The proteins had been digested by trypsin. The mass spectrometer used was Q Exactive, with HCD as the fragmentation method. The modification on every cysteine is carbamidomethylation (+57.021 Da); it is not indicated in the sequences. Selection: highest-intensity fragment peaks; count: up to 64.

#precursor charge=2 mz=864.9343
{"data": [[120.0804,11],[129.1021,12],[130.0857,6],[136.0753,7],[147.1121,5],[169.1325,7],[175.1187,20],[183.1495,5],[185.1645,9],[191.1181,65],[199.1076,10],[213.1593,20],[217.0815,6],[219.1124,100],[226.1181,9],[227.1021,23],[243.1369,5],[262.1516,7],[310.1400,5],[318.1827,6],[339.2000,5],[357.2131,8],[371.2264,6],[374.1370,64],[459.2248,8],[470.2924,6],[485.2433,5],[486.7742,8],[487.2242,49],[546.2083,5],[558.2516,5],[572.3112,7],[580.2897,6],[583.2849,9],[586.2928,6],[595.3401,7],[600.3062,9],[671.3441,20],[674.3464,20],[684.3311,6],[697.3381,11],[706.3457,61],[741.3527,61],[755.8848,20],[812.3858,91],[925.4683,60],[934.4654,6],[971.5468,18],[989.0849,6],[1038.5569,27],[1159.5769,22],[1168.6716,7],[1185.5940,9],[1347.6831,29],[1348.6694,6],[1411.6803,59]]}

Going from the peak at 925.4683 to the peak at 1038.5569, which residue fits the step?
The gap is 113.0886, which matches leucine or isoleucine (L/I), residue mass 113.0841.

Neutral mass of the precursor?
(m/z − 1.00728) × 2 = 1727.854 Da.

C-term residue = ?
Arginine, symbol R.

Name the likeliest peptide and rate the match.
AFVPEM(ox)IIAGTSAYSR
Certainty: 99%

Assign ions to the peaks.
219.1124 -> b(2) | 812.3858 -> y(8) | 191.1181 -> a(2) | 374.1370 -> int. PEM(ox) | 706.3457 -> y(13)++ | 741.3527 -> y(7) | 925.4683 -> y(9) | 1411.6803 -> y(13) | 487.2242 -> int. PEM(ox)I | 1347.6831 -> y(13)-CH4SO | 1038.5569 -> y(10) | 227.1021 -> int. PE | 175.1187 -> y(1) | 674.3464 -> y(13)-CH4SO++ | 755.8848 -> y(14)++ | 671.3441 -> int. PEM(ox)IIA | 120.0804 -> F immonium | 697.3381 -> y(13)-H2O++ | 199.1076 -> int. PE-CO | 583.2849 -> y(5) | 600.3062 -> int. PEM(ox)II | 1185.5940 -> y(11) | 262.1516 -> y(2) | 136.0753 -> Y immonium | 684.3311 -> y(6) | 318.1827 -> b(3)

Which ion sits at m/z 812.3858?
That's y(8) at m/z 812.3858, in other words the last 8 residues (AGTSAYSR), charge 1+.

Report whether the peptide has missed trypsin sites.
No site was missed.

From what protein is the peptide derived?
glycine hydroxymethyltransferase (TRIADDRAFT_53932, B3RMF1, Trichoplax adhaerens), residues 271 to 286.